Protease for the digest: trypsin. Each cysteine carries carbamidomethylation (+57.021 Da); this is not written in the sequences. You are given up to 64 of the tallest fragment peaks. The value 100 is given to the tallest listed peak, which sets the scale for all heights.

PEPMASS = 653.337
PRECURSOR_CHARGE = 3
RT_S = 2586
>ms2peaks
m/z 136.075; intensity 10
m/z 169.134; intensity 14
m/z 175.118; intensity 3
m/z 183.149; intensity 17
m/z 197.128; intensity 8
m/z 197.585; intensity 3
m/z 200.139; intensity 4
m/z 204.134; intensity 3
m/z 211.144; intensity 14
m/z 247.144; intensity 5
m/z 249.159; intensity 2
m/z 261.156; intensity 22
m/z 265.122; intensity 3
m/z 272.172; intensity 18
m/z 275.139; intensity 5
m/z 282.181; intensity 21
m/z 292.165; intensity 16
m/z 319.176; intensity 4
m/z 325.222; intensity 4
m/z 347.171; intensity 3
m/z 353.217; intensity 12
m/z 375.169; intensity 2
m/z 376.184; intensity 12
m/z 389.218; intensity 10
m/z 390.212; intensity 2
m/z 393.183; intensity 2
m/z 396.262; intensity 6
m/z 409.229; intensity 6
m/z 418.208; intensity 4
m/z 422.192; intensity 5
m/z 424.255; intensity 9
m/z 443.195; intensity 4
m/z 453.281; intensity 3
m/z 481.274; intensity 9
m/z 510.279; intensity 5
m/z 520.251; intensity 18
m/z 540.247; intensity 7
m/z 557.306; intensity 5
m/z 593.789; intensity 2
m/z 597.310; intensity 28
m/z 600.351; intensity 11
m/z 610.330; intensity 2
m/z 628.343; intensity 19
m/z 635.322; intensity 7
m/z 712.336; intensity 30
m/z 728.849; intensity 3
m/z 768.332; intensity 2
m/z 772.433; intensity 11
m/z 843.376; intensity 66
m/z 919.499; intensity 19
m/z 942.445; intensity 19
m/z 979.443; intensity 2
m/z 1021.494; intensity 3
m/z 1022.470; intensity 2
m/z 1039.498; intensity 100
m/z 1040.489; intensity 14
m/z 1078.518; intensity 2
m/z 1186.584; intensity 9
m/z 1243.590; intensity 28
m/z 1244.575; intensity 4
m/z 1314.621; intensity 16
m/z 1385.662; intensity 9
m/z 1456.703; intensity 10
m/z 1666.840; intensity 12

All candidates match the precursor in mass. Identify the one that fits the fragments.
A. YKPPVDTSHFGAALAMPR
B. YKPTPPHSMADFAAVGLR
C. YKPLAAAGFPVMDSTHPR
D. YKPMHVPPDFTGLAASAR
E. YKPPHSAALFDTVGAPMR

C, that is, YKPLAAAGFPVMDSTHPR. Matches among the b and y ions: 5 for A, 7 for B, 22 for C, 5 for D and 4 for E.

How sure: confident, 99%
Identified fragments:
y9 1039.498
y7 843.376
y6 712.336
y5 597.310
y11 1243.590
int(PLA) 282.181
y8 942.445
b9 919.499
y9++ 520.251
y2 272.172
int(PL-CO) 183.149
b2 292.165
y12 1314.621
int(PL) 211.144
int(PV-CO) 169.134
int(PLAA) 353.217
y16 1666.840
b8 772.433
immonium Y 136.075
y14 1456.703
b3 389.218
y13 1385.662
int(PLAAA) 424.255
int(PLAAAG) 481.274
int(PV) 197.128
y3 409.229
y4 510.279
b2-NH3 275.139
y7++ 422.192
int(PVMD) 443.195
int(AAGF) 347.171
y1 175.118
y14++ 728.849
y9-H2O 1021.494
y10++ 593.789
y9-NH3 1022.470